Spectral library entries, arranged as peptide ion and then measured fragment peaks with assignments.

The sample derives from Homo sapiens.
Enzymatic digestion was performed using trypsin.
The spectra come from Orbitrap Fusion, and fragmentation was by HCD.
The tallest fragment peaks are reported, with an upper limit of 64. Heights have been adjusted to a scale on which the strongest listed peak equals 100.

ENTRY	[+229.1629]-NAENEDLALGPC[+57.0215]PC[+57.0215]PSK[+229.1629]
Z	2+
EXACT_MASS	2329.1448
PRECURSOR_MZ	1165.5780
#Product m/z	I	ion
173.150	4
173.460	31
230.096	4	internal PC[+57.0215]-CO
230.170	47	whole tag
247.196	4
248.180	4
258.090	8	internal PC[+57.0215]
315.111	6	internal GPC[+57.0215]
316.218	4	a1
344.213	25	b1
376.275	28	y1
387.254	6	a2
415.249	14	b2
463.309	4	y2
516.296	5	a3
544.293	26	b3
560.360	84	y3
658.337	15	b4
720.391	6	y4
759.383	7	a5
787.378	21	b5
817.445	80	y5
830.421	4
884.398	4	b6-H2O
885.378	8	b6-NH3
902.405	100	b6
976.431	4
977.479	9	y6
987.495	8	a7
998.465	5	b7-NH3
1015.489	54	b7
1058.534	6	a8
1069.503	9	b8-NH3
1074.528	37	y7
1086.526	86	b8
1131.548	75	y8
1132.551	90	y8 isotope
1148.565	4
1157.076	24	parent-NH3^2
1171.620	6	a9
1172.625	6	a9 isotope
1182.594	5	b9-NH3
1199.610	52	b9
1200.612	53	b9 isotope
1239.613	5	b10-NH3
1244.634	27	y9
1245.634	34	y9 isotope
1256.630	25	b10
1257.636	32	b10 isotope
1315.672	22	y10
1316.673	24	y10 isotope
1428.751	11	y11
1429.758	21
1486.725	9
1513.714	8	b12
1514.713	12	b12 isotope
1543.776	5	y12
1544.782	7	y12 isotope
1673.826	4
1743.806	4
1770.804	4	b14
1771.808	6	b14 isotope
1787.873	5
1916.901	3
Confidence in the match: 99%